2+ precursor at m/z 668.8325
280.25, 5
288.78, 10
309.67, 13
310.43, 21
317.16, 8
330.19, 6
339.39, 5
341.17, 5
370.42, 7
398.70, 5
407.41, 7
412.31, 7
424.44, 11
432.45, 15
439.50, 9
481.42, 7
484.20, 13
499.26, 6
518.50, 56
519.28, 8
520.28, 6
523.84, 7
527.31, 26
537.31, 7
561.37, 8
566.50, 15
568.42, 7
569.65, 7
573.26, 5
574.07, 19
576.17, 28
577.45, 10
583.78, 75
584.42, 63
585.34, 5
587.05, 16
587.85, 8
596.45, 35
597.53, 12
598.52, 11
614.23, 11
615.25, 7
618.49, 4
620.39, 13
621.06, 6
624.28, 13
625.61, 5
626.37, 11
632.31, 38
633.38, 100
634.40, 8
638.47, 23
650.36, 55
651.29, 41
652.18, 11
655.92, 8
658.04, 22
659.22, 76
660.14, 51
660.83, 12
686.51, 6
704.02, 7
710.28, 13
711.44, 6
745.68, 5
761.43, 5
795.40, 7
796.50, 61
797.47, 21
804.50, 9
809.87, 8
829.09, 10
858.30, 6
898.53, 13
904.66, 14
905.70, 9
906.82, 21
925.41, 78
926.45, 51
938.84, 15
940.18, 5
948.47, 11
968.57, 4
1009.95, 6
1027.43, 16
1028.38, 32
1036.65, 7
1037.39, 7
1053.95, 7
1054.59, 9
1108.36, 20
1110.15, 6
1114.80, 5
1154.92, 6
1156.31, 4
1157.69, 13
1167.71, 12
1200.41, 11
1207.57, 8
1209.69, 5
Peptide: AVLQEYGHEER[+6.0201] (prob. 99%)
Theoretical neutral mass: 1335.6515 Da
Error: -0.8 ppm
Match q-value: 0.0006
Source protein: E3 ubiquitin-protein ligase TRIM32 (Trim32, Q8CH72)
Organism: Mus musculus
Precursor neutral mass: 1335.650 Da
Residues the ladder does not order: A1-V2, E10-R11
Marked peaks: y2 at 310.43 | y3 at 439.50 | y4 at 576.17 | y5 at 633.38 | y6 at 796.50 | y7 at 925.41 | y8++ at 527.31 | y9++ at 583.78 | b4 at 412.31 | b7 at 761.43 | b8 at 898.53 | b9 at 1027.43 | b6-H2O at 686.51 | y5 isotope at 634.40 | y6 isotope at 797.47 | y7 isotope at 926.45

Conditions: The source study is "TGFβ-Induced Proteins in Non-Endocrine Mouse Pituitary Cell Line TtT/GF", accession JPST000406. The sample originates from Mus musculus. The sample: strain: TtT/GF; material: cultured cells; silac mix: vehicle (light) and SB431542 TGFβ receptor I inhibitor (heavy); fraction: fraction 5. Digestion of the proteins employed trypsin. Data were collected on LTQ Orbitrap. Low-resolution MS/MS; allow 0.5 m/z on fragment masses.